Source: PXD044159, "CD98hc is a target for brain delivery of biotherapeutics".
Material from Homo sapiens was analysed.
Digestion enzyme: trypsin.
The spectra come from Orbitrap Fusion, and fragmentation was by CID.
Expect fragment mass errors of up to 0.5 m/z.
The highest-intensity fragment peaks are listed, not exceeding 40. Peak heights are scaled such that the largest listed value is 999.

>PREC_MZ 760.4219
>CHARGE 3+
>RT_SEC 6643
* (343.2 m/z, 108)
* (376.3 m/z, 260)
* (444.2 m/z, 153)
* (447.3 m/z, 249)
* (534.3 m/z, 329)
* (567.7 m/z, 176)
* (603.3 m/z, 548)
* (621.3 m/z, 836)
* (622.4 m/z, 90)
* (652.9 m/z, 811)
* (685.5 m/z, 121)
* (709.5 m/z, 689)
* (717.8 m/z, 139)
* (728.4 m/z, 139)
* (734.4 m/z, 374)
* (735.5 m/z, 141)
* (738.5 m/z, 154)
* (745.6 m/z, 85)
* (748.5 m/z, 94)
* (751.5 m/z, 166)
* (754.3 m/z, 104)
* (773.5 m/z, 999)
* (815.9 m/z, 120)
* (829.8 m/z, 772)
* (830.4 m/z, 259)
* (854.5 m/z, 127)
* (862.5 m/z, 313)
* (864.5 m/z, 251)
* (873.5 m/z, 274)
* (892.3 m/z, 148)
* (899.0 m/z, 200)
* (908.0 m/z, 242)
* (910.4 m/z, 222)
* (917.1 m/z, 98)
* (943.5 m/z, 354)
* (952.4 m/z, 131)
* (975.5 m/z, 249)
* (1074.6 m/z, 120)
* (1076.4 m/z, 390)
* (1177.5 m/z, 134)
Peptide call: (tmt)-TYGLMDSHAVLQISSAK(tmt) (confident, 99%)
Elemental formula: C95[13C]8H169N23[15N]2O30S | Monoisotopic mass: 2278.2397 Da | Precursor error: +1.8 ppm | Matched intensity: 78% | Backbone bonds with an ion: 10 of 16 | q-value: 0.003 | From protein: Basement membrane-specific heparan sulfate proteoglycan core protein (HSPG2, P98160) | Taxon: Homo sapiens | Measured neutral mass: 2278.244 Da | Stretches of unproven order: T1-D6, S7-H8
Annotated peaks: 376.3 -> y1, 447.3 -> y2, 534.3 -> y3, 567.7 -> b8++, 603.3 -> b9++, 621.3 -> y4, 622.4 -> y4 iso1, 652.9 -> b10++, 685.5 -> y11++, 709.5 -> b11++, 734.4 -> y5, 735.5 -> y5 iso1, 754.3 -> prec-H2O+++, 773.5 -> b12++, 829.8 -> b13++, 862.5 -> y6, 864.5 -> b14-H2O++, 873.5 -> b14++, 908.0 -> b15-H2O++, 910.4 -> b6, 917.1 -> b15++, 943.5 -> b16-H2O++, 952.4 -> b16++, 975.5 -> y7, 1074.6 -> y8